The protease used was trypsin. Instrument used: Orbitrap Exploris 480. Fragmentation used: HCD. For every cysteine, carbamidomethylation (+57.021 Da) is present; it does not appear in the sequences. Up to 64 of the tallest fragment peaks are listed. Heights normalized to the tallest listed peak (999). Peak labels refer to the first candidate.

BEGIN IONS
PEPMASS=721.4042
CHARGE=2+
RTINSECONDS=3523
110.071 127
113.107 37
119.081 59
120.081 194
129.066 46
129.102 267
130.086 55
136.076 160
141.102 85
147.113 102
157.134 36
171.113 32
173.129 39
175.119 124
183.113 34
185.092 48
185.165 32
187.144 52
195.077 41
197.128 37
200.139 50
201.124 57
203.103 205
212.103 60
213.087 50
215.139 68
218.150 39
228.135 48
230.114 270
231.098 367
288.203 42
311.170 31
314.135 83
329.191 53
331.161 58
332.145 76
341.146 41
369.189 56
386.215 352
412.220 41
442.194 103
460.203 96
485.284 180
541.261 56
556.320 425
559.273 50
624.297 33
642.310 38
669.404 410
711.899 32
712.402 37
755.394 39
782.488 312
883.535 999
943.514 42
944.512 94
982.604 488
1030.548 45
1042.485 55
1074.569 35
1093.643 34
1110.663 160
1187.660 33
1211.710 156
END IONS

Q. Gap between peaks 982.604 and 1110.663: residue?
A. A residue mass of 128.059, that of glutamine (Q), matches the observed gap of 128.059.

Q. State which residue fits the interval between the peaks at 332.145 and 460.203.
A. Peak-to-peak difference 128.058; matches glutamine (Q), residue mass 128.059.

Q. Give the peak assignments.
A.
171.113: internal-AV
173.129: internal-VT-CO
175.119: y1+
183.113: internal-VT-H2O
187.144: internal-TL-CO
197.128: internal-TL-H2O
200.139: internal-QV-CO
201.124: internal-VT
203.103: a2+
212.103: internal-GPG
213.087: b2-H2O+
215.139: internal-TL
228.135: internal-QV
230.114: internal-TQ
231.098: b2+
311.170: internal-VGPG
314.135: b3-H2O+
329.191: y3+
332.145: b3+
369.189: y4-NH3+
386.215: y4+
442.194: b4-H2O+
460.203: b4+
485.284: y5+
541.261: b5-H2O+
556.320: y6+
559.273: b5+
642.310: b6-H2O+
669.404: y7+
712.402: parent-H2O++
755.394: b7-H2O+
782.488: y8+
883.535: y9+
982.604: y10+
1093.643: y11-NH3+
1110.663: y11+
1211.710: y12+

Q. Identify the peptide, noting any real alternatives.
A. TETQVTLIAVGPGR (prob. 99%)

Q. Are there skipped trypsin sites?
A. No missed cleavages.